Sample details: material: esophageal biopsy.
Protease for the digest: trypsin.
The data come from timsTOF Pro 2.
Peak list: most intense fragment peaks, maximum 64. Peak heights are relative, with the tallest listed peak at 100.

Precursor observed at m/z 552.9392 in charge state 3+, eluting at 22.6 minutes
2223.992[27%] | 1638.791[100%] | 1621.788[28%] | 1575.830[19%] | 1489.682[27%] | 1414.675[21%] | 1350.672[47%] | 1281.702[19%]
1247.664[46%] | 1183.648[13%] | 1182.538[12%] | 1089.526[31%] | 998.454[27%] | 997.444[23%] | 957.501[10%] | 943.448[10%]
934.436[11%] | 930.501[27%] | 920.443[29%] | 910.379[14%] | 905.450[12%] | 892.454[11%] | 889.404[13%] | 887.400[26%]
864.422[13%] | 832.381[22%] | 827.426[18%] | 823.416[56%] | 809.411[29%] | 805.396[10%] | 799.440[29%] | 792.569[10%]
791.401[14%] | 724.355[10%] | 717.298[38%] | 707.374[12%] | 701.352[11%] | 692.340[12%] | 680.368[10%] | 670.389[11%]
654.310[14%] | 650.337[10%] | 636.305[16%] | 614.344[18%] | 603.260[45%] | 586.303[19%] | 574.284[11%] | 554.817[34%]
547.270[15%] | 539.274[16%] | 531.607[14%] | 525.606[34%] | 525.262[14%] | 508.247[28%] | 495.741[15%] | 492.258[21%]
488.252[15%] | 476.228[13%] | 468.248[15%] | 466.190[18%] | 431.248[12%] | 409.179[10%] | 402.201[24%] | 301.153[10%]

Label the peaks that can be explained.
409.179 is y3 +M(+15.99)DK, 466.190 is y4 +G, 603.260 is y5 +H, 717.298 is y6 +N, 887.400 is y8 +GL, 650.337 is y12^2+, 1414.675 is y13 +D, 827.426 is b8, 402.201 is y4-64, 997.444 is y9-18, 998.454 is y9-17, 1350.672 is y13-64, 468.248 is b4-18, 525.262 is b5-18, 809.411 is b8-18, 531.607 is p-64^3+, 547.270 is p-17^3+, 301.153 is internal DKG

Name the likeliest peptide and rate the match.
ELDKGVQGLNHGM(+15.99)DK [99%]

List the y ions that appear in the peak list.
y3, y4, y5, y6, y8, y12 and y13.

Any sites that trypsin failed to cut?
1 in total, after K4.

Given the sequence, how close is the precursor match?
The error is +1.2 ppm, given a calculated m/z of 552.9385.